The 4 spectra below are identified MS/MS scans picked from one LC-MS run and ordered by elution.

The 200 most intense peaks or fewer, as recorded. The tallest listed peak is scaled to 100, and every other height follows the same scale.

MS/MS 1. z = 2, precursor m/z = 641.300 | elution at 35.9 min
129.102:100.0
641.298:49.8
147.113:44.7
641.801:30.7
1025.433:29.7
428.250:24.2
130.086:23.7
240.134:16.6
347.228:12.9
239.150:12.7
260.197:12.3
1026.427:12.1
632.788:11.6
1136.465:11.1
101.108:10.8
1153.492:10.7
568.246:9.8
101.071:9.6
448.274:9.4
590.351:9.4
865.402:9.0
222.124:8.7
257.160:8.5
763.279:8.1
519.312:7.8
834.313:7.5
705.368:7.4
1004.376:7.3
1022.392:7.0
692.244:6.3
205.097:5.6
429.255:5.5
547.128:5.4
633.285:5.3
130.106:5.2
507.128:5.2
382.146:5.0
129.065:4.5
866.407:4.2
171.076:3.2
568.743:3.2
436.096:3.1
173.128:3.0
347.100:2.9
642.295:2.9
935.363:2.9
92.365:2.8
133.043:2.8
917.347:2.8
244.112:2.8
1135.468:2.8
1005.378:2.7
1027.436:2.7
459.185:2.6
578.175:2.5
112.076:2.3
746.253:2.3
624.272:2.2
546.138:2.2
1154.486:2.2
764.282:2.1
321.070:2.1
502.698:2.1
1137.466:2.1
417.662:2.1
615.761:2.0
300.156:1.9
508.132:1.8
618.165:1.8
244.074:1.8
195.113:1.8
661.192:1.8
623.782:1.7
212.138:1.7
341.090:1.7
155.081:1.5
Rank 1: KQC(+57.02)C(+57.02)DAATSIK
ID confidence: 0.99
Theoretical neutral mass: 1280.5853 Da
Precursor neutral mass: 1280.585 Da
Ions assigned: 101.07 imm. Q, 101.11 a(1), 129.10 y(1)-H2O, 130.09 y(1)-NH3, 130.11 y(1)-H2O 13C, 133.04 imm. C(cam), 147.11 y(1), 239.15 b(2)-H2O, 240.13 b(2)-NH3, 257.16 b(2), 260.20 y(2), 347.10 C(+57.02)DA internal, 347.23 y(3), 382.15 b(6) 2+, 417.66 b(7) 2+, 436.10 C(+57.02)C(+57.02)D internal, 448.27 y(4), 459.19 b(8)-H2O 2+, 502.70 b(9)-H2O 2+, 507.13 C(+57.02)C(+57.02)DA internal, 508.13 C(+57.02)C(+57.02)DA internal 13C, 519.31 y(5), 568.25 b(10) 2+, 568.74 b(10) 2+ 13C, 590.35 y(6), 632.79 p-NH3 2+, 633.29 p-NH3 2+ 13C, 641.30 p 2+, 641.80 p 2+ 13C, 692.24 b(5), 705.37 y(7), 746.25 b(6)-NH3, 763.28 b(6), 764.28 b(6) 13C, 834.31 b(7), 865.40 y(8), 866.41 y(8) 13C, 917.35 b(8)-H2O, 935.36 b(8), 1004.38 b(9)-H2O, 1005.38 b(9)-H2O 13C, 1022.39 b(9), 1025.43 y(9), 1135.47 b(10), 1136.47 y(10)-NH3, 1137.47 y(10)-NH3 13C, 1153.49 y(10), 1154.49 y(10) 13C

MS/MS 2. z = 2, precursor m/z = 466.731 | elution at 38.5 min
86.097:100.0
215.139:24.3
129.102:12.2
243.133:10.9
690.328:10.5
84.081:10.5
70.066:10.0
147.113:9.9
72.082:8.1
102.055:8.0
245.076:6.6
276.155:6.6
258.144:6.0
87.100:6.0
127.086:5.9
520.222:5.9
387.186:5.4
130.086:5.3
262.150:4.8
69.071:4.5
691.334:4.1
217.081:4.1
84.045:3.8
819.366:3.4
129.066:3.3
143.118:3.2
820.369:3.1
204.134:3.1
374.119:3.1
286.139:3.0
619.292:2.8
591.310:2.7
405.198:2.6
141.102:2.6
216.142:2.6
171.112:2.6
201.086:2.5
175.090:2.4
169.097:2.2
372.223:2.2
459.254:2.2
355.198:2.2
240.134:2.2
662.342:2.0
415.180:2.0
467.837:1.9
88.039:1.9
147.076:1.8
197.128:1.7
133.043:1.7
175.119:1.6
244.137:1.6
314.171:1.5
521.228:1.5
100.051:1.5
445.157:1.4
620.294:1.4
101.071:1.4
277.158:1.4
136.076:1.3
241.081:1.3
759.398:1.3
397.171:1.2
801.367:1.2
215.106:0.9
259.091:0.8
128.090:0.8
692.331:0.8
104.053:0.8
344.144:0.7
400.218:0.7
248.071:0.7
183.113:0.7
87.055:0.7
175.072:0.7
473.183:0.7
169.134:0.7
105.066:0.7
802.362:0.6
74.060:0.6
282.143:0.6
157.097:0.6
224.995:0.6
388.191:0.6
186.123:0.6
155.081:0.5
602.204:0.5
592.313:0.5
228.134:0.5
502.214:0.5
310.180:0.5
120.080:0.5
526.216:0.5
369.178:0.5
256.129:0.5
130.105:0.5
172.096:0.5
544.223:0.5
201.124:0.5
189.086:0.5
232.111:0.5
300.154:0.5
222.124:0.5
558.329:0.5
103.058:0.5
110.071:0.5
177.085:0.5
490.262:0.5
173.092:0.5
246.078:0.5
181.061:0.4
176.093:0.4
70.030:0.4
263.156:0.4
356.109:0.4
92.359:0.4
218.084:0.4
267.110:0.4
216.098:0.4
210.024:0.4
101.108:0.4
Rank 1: IEAVDEEK
ID confidence: 0.99
Theoretical neutral mass: 931.4498 Da
Precursor neutral mass: 931.447 Da
Ions assigned: 72.08 imm. V, 84.05 imm. E-H2O, 84.08 imm. K-NH3, 86.10 imm. L/I, 87.10 imm. L/I 13C, 88.04 imm. D, 101.11 imm. K, 102.06 imm. E, 103.06 imm. E 13C, 129.10 y(1)-H2O, 130.09 y(1)-NH3, 130.11 y(1)-H2O 13C, 143.12 AV-CO internal, 147.11 y(1), 171.11 AV internal, 173.09 EA-CO internal, 201.09 EA internal, 215.14 a(2), 216.14 a(2) 13C, 217.08 DE-CO internal, 218.08 DE-CO internal 13C, 241.08 EE-H2O internal, 243.13 b(2), 244.14 b(2) 13C, 245.08 DE internal, 246.08 DE internal 13C, 258.14 y(2)-H2O, 259.09 EE internal, 276.16 y(2), 277.16 y(2) 13C, 282.14 EAV-H2O internal, 286.14 AVD internal, 300.15 EAV internal, 314.17 b(3), 344.14 VDE internal, 356.11 DEE-H2O internal, 374.12 DEE internal, 387.19 y(3)-H2O, 388.19 y(3)-H2O 13C, 405.20 y(3), 415.18 EAVD internal, 473.18 VDEE internal, 502.21 y(4)-H2O, 520.22 y(4), 521.23 y(4) 13C, 619.29 y(5), 620.29 y(5) 13C, 690.33 y(6), 691.33 y(6) 13C, 801.37 y(7)-H2O, 819.37 y(7), 820.37 y(7) 13C

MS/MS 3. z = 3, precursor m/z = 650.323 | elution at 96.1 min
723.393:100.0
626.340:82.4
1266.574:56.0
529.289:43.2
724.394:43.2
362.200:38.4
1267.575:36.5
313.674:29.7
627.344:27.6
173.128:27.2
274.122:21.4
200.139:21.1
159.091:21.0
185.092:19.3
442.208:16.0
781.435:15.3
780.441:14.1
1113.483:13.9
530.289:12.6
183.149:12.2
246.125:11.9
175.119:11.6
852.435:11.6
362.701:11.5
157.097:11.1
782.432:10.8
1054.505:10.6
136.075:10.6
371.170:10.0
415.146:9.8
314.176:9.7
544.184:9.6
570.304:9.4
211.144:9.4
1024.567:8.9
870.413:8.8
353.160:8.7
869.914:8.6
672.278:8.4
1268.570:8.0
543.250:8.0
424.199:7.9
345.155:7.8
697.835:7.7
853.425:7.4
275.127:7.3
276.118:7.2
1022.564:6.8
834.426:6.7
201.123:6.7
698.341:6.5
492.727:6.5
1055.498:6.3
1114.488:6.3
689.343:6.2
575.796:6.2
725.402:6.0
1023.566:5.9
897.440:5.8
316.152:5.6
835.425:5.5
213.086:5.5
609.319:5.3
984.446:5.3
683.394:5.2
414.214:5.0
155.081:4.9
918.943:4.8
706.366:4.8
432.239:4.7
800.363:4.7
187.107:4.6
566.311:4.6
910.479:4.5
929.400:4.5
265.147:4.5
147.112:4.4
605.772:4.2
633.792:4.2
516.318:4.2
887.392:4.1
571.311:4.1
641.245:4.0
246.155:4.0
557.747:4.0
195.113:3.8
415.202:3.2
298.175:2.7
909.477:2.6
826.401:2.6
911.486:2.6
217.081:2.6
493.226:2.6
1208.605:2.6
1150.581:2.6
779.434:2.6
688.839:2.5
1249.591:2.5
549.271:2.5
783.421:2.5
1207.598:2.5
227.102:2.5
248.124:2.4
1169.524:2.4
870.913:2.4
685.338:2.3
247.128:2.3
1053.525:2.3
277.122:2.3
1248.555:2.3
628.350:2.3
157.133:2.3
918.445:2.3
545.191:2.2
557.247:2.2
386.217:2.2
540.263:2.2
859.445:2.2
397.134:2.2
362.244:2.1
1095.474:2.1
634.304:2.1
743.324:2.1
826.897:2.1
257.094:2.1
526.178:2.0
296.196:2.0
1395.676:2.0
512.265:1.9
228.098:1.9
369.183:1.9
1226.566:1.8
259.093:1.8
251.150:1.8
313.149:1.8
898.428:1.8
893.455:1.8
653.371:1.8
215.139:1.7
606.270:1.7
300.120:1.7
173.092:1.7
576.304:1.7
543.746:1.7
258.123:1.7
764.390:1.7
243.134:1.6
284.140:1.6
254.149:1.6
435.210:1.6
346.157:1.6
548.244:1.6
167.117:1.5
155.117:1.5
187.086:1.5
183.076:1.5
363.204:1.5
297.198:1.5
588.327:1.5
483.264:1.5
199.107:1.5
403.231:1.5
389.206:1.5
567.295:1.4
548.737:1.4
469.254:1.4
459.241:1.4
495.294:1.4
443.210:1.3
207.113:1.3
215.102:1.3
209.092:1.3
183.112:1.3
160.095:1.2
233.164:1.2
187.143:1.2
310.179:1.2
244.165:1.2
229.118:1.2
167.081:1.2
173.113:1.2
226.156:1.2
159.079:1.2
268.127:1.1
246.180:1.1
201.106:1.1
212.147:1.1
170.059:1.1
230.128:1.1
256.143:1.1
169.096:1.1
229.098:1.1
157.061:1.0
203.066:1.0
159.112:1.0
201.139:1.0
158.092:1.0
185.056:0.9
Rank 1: IPSWAKPDSDEPPPWAR
ID confidence: 0.99
Theoretical neutral mass: 1947.9479 Da
Precursor neutral mass: 1947.947 Da
Ions assigned: 157.10 PS-CO internal, 158.09 y(1)-NH3, 159.09 imm. W, 160.10 imm. W 13C, 167.08 PS-H2O internal, 167.12 PP-CO internal, 175.12 y(1), 183.15 a(2), 185.06 DS-H2O internal, 185.09 PS internal, 195.11 PP internal, 199.11 EP-CO internal, 200.14 AK internal, 203.07 DS internal, 209.09 EP-H2O internal, 211.14 b(2), 212.15 b(2) 13C, 213.09 PD internal, 226.16 KP internal, 227.10 EP internal, 230.13 WA-CO internal, 246.16 y(2), 256.14 PW-CO internal, 258.12 WA internal, 265.15 y(4) 2+, 284.14 PW internal, 298.18 b(3), 300.12 PDS internal, 313.67 y(5) 2+, 314.18 y(5) 2+ 13C, 345.16 SWA internal, 346.16 SWA internal 13C, 353.16 PSW-H2O internal, 362.20 y(6) 2+, 362.70 y(6) 2+ 13C, 363.20 y(6) 2+ 13C2, 371.17 PSW internal, 386.22 WAK internal, 415.15 PDSD internal, 432.24 y(3), 442.21 PSWA internal, 443.21 PSWA internal 13C, 512.27 y(4)-NH3, 529.29 y(4), 530.29 y(4) 13C, 540.26 b(10)-H2O 2+, 549.27 b(10) 2+, 570.30 PSWAK internal, 571.31 PSWAK internal 13C, 609.32 y(5)-NH3, 626.34 y(5), 627.34 y(5) 13C, 628.35 y(5) 13C2, 633.79 y(11) 2+, 641.25 PDSDEP internal, 683.39 b(6), 688.84 y(12)-H2O 2+, 697.84 y(12) 2+, 698.34 y(12) 2+ 13C, 706.37 y(6)-NH3, 723.39 y(6), 724.39 y(6) 13C, 725.40 y(6) 13C2, 780.44 b(7), 826.40 y(14) 2+, 826.90 y(14) 2+ 13C, 834.43 y(7)-H2O, 835.43 y(7)-H2O 13C, 852.44 y(7), 869.91 y(15) 2+, 870.41 y(15) 2+ 13C, 870.91 y(15) 2+ 13C2, 918.45 y(16) 2+, 918.94 y(16) 2+ 13C, 1054.51 y(9), 1169.52 y(10), 1226.57 b(11), 1248.56 y(11)-H2O, 1266.57 y(11), 1267.58 y(11) 13C, 1268.57 y(11) 13C2

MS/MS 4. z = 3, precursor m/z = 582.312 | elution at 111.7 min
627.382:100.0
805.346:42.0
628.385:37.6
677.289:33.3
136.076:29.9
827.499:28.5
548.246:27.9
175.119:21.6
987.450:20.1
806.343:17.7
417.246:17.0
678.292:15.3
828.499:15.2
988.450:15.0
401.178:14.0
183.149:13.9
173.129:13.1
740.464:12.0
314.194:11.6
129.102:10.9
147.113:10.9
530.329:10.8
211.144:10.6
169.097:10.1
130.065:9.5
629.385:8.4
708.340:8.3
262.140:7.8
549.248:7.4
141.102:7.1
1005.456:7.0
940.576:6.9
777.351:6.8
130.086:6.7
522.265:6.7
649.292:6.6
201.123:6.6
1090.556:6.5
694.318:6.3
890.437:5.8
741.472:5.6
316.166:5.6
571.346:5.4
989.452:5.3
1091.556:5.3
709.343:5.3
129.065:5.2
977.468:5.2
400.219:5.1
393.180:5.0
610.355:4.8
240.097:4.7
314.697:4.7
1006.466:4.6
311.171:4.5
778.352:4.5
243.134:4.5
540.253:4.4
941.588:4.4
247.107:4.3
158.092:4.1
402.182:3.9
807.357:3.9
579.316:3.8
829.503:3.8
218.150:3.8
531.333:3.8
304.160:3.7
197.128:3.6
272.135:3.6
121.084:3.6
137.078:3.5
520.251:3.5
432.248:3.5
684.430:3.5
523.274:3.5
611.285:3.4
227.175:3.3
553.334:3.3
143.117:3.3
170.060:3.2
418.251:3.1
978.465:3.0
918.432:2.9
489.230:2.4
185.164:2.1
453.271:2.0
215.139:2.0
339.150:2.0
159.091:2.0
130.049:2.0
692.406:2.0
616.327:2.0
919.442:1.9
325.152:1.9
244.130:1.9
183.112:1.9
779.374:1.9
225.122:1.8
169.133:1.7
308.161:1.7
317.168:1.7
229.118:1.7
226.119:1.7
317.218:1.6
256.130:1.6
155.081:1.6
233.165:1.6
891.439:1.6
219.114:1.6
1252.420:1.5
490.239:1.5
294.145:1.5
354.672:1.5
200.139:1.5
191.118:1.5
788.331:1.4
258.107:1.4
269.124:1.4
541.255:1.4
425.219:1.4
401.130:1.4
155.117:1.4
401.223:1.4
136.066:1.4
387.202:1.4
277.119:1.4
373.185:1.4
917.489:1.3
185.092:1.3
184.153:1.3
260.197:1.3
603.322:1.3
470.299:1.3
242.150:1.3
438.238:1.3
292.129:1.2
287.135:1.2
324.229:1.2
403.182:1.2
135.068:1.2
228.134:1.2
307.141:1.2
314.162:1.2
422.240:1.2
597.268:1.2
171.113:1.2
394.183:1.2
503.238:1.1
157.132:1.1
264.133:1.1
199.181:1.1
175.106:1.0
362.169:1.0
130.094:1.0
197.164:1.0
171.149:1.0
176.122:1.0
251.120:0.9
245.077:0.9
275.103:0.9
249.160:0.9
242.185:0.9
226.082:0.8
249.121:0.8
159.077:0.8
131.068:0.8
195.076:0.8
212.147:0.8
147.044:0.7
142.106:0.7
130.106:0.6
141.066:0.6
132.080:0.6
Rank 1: RDEFEQLSLPILER
ID confidence: 0.99
Theoretical neutral mass: 1743.9155 Da
Precursor neutral mass: 1743.914 Da
Ions assigned: 158.09 y(1)-NH3, 173.13 LS-CO internal, 175.12 y(1), 176.12 y(1) 13C, 183.11 LS-H2O internal, 183.15 LP-CO internal, 184.15 LP-CO internal 13C, 199.18 IL-CO internal, 201.12 LS internal, 211.14 LP internal, 212.15 LP internal 13C, 215.14 LE-CO internal, 225.12 LE-H2O internal, 227.18 IL internal, 240.10 EQ-H2O internal, 242.15 QL internal, 243.13 LE internal, 245.08 DE internal, 249.12 EF-CO internal, 258.11 EQ internal, 272.14 b(2), 277.12 EF internal, 287.14 y(2)-NH3, 304.16 y(2), 314.19 y(5) 2+, 314.70 y(5) 2+ 13C, 324.23 LPI internal, 339.15 b(5) 2+, 373.19 a(3), 400.22 y(3)-NH3, 401.18 b(3), 401.22 y(3)-NH3 13C, 402.18 b(3) 13C, 403.18 b(3) 13C2, 417.25 y(3), 418.25 y(3) 13C, 453.27 PILE internal, 503.24 b(8) 2+, 520.25 a(4), 530.33 y(4), 531.33 y(4) 13C, 548.25 b(4), 549.25 b(4) 13C, 610.36 y(5)-NH3, 627.38 y(5), 628.39 y(5) 13C, 629.39 y(5) 13C2, 649.29 a(5), 677.29 b(5), 678.29 b(5) 13C, 740.46 y(6), 741.47 y(6) 13C, 777.35 a(6), 778.35 a(6) 13C, 805.35 b(6), 806.34 b(6) 13C, 827.50 y(7), 828.50 y(7) 13C, 829.50 y(7) 13C2, 890.44 a(7), 891.44 a(7) 13C, 918.43 b(7), 919.44 b(7) 13C, 940.58 y(8), 977.47 a(8), 978.47 a(8) 13C, 987.45 b(8)-H2O, 988.45 b(8)-H2O 13C, 989.45 b(8)-H2O 13C2, 1005.46 b(8), 1006.47 b(8) 13C

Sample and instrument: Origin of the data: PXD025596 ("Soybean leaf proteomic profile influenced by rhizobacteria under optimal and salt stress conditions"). The sample derives from Glycine max. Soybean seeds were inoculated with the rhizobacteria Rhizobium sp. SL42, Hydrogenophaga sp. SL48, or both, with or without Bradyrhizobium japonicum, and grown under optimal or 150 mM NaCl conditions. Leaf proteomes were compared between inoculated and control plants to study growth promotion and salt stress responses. Leaf protein extracted with a plant total protein kit after methanol/acetone washes, tryptic digestion, shotgun LC-MS/MS on Orbitrap, Mascot search against soybean RefSeq. The sample: material: leaf; setting: growth chamber, vermiculite; time: 28 days after planting. The sample was digested using trypsin. Acquired on Q Exactive HF.